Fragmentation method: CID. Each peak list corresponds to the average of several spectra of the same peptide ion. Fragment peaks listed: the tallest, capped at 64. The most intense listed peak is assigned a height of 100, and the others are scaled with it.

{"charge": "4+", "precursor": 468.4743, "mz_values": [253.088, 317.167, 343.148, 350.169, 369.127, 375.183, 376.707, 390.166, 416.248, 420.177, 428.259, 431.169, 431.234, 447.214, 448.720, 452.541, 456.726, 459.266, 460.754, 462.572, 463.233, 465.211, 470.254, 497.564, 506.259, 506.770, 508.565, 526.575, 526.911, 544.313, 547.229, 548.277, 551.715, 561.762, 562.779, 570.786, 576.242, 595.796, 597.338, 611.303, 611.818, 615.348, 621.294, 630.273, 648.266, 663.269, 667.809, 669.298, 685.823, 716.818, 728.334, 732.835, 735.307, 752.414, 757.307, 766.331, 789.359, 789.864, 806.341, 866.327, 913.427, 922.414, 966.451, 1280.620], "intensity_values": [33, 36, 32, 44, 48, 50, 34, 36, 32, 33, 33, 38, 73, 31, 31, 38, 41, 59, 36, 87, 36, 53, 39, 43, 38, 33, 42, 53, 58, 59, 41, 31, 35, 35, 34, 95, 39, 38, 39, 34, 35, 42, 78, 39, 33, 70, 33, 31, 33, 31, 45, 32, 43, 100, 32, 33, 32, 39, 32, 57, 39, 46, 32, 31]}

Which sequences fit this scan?
TSSPEQTEVC[Carbamidomethyl]HAIFHK (99%)

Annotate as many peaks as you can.
y3 431.234, y4 544.313, y5 615.348, y6 752.414, y6++ 376.707, y7++ 456.726, y8++ 506.259, y9++ 570.786, y10++ 621.294, b6 630.273, y9-H2O++ 561.762, y13-H2O++ 789.359, y13-NH3++ 789.864, int. C[Carbamidomethyl]HA 369.127

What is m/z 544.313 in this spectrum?
You are looking at y4 at m/z 544.313, which corresponds to the last 4 residues (IFHK), charge 1+.

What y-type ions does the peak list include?
y3, y4, y5, y6, y7, y8, y9 and y10.